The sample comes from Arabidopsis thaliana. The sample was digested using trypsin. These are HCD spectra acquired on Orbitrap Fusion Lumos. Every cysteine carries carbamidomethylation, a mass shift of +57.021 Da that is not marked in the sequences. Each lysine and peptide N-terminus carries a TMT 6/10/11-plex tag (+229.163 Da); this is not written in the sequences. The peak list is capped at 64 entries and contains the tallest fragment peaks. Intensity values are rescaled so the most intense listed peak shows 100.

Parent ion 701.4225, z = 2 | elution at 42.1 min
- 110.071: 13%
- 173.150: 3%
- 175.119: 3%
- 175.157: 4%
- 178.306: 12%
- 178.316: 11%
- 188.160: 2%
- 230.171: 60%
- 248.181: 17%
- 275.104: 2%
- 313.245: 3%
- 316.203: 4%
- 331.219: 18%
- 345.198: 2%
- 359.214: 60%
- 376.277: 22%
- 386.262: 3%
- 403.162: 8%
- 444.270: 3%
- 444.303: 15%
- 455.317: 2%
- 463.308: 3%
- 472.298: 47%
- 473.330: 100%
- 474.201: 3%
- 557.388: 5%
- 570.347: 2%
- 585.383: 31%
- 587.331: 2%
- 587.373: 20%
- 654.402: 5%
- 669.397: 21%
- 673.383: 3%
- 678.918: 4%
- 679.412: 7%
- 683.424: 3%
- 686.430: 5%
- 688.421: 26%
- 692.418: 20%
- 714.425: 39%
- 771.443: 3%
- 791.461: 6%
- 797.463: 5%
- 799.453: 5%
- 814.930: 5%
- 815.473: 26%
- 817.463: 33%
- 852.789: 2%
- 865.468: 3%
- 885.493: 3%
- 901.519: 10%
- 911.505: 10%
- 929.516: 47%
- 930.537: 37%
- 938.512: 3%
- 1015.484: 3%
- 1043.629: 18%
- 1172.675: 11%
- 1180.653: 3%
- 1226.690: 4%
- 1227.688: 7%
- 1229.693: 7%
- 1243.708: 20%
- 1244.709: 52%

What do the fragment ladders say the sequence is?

The precursor sits at m/z 701.4225 with charge 2+, so the neutral mass is 1400.830 Da.

The y series is read from the C-terminus and starts from water plus a proton (19.018):
y1 376.277: +357.259 = K(+229.16)
y2 473.330: +97.053 = P
y3 587.373: +114.043 = N
y4 688.421: +101.048 = T
y5 817.463: +129.042 = E
y7 1043.629: +226.166 = a mass that would fit L/I + L/I
MH+ - last y ion: 358.21 = E with the terminal +229.16

The b ions, taken from the N-terminus, build up from a proton (1.007):
b1 359.214: +358.207 = E with the terminal +229.16
b2 472.298: +113.084 = L/I
b3 585.383: +113.085 = L/I
b4 714.425: +129.042 = E
b5 815.473: +101.048 = T
b6 929.516: +114.043 = N
MH+ - H2O - last b ion: 454.31 = perhaps K(+229.16) + P (order unknown)

The matched peptide reads EIIETNPK and has a calculated mass of 1400.828 Da. The masses do not tell L from I, so that choice is not read from the ladders.

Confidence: 0.99
Peak labels: 230.171: whole tag, 331.219: a1, 359.214: b1, 376.277: y1, 444.303: a2, 455.317: y2-H2O, 472.298: b2, 473.330: y2, 557.388: a3, 570.347: y3-NH3, 585.383: b3, 587.373: y3, 686.430: a4, 688.421: y4, 692.418: p-H2O^2, 714.425: b4, 797.463: b5-H2O, 799.453: y5-H2O, 815.473: b5, 817.463: y5, 901.519: a6, 911.505: b6-H2O, 929.516: b6, 1043.629: y7